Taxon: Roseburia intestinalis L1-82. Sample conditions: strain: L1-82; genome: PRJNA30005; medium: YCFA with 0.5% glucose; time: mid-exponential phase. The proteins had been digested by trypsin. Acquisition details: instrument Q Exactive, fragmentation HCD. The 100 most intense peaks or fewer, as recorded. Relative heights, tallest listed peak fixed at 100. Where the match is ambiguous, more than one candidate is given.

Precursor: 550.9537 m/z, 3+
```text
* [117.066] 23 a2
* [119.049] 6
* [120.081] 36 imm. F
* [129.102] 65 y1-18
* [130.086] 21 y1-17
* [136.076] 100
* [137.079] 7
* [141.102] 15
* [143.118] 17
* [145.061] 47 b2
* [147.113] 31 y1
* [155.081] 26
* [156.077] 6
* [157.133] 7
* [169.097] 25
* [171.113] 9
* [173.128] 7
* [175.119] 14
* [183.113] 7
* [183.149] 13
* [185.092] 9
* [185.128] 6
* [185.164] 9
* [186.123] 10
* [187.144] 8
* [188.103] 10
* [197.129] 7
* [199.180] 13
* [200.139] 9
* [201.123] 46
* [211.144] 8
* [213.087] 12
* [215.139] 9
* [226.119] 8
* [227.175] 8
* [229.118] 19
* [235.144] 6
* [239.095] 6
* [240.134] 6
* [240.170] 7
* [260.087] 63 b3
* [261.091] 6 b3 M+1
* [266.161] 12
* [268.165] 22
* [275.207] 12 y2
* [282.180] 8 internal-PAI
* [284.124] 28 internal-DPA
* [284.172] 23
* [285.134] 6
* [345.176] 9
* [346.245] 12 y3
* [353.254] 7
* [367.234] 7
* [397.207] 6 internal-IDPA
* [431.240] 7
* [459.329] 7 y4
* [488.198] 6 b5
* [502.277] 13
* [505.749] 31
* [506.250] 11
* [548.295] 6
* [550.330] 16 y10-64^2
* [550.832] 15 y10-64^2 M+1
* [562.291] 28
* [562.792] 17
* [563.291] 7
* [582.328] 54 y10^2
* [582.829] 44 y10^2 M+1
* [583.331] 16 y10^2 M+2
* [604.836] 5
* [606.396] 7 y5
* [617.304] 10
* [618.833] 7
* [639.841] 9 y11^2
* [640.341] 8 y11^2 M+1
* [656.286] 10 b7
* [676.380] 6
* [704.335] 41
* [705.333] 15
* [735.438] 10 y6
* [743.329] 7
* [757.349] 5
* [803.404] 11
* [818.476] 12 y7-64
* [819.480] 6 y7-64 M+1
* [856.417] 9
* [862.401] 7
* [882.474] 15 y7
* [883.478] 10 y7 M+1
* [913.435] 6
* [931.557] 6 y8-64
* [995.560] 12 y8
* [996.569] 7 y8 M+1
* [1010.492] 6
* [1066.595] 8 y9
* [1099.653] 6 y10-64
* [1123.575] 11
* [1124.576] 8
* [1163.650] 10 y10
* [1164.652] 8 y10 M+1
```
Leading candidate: SGDIDPAIM[Oxidation]EFIAKK
Est. probability: 0.99
Lower-ranked matches: none found
Modified residues: oxidation on M9 | Molecular formula: C73H119N17O24S | Precursor error: +3.5 ppm | Share of listed intensity explained: 44% | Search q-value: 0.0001 | Measured neutral mass: 1649.839 Da | Order not fixed by the main ion series: S1-G2